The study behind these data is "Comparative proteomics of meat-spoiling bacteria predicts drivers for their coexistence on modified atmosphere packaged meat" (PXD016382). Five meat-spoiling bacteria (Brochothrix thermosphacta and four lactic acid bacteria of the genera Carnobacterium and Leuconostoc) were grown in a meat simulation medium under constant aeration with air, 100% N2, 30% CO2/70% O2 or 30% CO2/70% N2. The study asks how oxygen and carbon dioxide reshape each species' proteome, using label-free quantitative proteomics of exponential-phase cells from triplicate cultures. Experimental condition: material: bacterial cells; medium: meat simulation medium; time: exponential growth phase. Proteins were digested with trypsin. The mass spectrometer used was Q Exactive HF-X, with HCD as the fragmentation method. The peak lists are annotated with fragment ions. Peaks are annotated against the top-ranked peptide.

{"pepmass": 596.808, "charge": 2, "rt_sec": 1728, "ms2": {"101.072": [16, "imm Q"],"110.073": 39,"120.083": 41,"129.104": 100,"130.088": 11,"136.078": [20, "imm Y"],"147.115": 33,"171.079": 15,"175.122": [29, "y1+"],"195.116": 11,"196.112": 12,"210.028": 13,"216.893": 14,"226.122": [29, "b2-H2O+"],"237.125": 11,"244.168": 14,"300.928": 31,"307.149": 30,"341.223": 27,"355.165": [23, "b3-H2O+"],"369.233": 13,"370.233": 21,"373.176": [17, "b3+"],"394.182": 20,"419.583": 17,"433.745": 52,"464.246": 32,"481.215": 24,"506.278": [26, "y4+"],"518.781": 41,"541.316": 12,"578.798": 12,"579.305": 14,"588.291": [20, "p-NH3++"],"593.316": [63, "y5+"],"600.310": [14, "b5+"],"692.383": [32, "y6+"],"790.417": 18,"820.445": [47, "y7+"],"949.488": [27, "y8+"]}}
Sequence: [+27.9949]-SKEQVSPAYR (prob. 0.60) or S[+27.9949]KEQVSPAYR (prob. 0.25)